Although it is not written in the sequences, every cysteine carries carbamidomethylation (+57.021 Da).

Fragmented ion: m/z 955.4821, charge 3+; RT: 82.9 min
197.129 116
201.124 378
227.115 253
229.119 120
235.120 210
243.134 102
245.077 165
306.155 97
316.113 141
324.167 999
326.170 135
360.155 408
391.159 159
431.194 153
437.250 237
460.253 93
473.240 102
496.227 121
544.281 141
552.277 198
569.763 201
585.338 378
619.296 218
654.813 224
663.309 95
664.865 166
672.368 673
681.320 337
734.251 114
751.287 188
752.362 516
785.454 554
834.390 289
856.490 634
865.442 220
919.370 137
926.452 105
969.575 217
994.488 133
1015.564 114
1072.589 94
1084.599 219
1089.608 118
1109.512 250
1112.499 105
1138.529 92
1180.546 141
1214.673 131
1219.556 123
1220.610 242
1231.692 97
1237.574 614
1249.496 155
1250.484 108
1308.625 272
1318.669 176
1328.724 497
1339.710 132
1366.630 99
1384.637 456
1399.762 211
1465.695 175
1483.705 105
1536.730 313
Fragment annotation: 672.368 is y6+; 856.490 is y8+; 785.454 is y7+; 1328.724 is y12+; 360.155 is int PFD; 201.124 is a2+; 585.338 is y5+; 1536.730 is b14+; 1220.610 is y22++; 1084.599 is y10+; 969.575 is y9+; 1399.762 is y13+; 1318.669 is y24++; 1465.695 is b13+; 664.865 is y12++; 431.194 is int APFD; 544.281 is int PFDIA; 326.170 is b3+; 1219.556 is b11+; 229.119 is b2+; 473.240 is int PFDI; 1366.630 is b12+
Top hit: DLPVGENLEDHFVAPFDIALSPEAIR
Conf.: 90%
Modifications: none | Molecular formula: C130H198N32O41 | Calculated monoisotopic mass: 2863.4392 Da | Precursor mass error: -5.1 ppm | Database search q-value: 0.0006 | Protein: Glucose-methanol-choline oxidoreductase N-terminal domain-containing protein (PSYICH_LOCUS9199, A0A9P0CQW4) | Observed mass: 2863.424 Da

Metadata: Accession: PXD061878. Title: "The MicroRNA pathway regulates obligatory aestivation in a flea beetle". Organism of origin: Psylliodes chrysocephalus. Experimental condition: material: whole body, adult females (pool of 4). Proteins were digested with trypsin. These are HCD spectra acquired on Q Exactive.